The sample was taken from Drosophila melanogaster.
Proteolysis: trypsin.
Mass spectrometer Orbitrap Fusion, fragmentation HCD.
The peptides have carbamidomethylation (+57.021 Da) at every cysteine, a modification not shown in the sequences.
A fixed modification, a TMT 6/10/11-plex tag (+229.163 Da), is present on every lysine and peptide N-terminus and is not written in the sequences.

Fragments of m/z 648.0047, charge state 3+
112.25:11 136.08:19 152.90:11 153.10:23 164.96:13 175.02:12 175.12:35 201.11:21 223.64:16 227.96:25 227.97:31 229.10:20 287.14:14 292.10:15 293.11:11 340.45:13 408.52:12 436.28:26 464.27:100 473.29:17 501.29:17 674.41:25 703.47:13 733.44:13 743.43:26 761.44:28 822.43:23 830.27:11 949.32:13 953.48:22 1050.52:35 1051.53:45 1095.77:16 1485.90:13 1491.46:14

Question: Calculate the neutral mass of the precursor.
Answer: 1940.992 Da, obtained as 3 × (m/z − 1.00728).

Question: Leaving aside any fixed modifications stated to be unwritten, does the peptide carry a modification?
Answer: No, none to report.

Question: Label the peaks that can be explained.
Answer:
mz,ion
175.12,y1
822.43,y6
953.48,y7
1050.52,y8
464.27,b2
674.41,b4
761.44,b5
287.14,y2-NH3
743.43,b5-H2O
436.28,a2
733.44,a5
201.11,internal-MP-CO
229.10,internal-MP
293.11,internal-EY
136.08,Imm-Y
1051.53,y8 iso1

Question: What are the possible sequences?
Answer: SFPISMPMIEYLER
Conf.: 0.99

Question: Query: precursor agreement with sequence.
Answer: Against the calculated m/z of 648.0054, the error is -1.0 ppm.

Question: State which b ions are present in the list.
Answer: b2, b4 and b5.

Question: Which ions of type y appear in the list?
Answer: y1, y6, y7 and y8.